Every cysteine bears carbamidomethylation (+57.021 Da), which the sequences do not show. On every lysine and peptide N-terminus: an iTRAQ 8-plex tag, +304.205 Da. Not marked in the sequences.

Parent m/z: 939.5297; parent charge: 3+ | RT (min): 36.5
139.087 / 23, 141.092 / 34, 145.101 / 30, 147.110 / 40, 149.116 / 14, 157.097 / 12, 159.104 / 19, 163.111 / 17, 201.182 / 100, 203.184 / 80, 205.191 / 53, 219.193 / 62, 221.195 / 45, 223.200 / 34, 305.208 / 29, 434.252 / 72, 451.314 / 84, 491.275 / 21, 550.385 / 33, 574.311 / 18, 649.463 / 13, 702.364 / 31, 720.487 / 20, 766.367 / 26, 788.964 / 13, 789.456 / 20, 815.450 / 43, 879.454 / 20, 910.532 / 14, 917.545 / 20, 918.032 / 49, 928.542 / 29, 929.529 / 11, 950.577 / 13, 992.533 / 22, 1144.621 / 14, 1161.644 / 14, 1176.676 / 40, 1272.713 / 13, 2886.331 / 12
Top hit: EGM[+15.9949]QLISEKPETEAVVK
Assignment confidence: 99%
PTMs: oxidation on M3 | Formula: C102[13C]21H210N29[15N]3O39S | Theoretical neutral mass: 2815.5769 Da | Precursor mass error: -3.4 ppm | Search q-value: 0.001 | From protein: Spectrin beta chain (SPTBN1, A0A8C2XT25) | Position in protein: 1373-1389 | Taxon: Capra hircus | Measured neutral mass: 2815.567 Da | Residues whose order the peaks leave open: M3-Q4, S7-K9, P10-E11, T12-E13, A14-V15
Identified fragments:
451.314  y1
550.385  y2
720.487  y4
950.577  y6
1176.676  y8
434.252  b1
491.275  b2
766.367  b4
879.454  b5
992.533  b6
574.311  b3-64
702.364  b4-64
815.450  b5-64
928.542  b6-64

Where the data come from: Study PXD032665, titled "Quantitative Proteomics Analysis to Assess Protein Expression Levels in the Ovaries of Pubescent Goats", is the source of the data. The analysed material came from Capra hircus. Conditions of this sample: strain: Anhui white goat; material: ovary; itraq mix: prepubertal and pubertal ovaries. Protein cleavage by trypsin. Instrument | Q Exactive HF.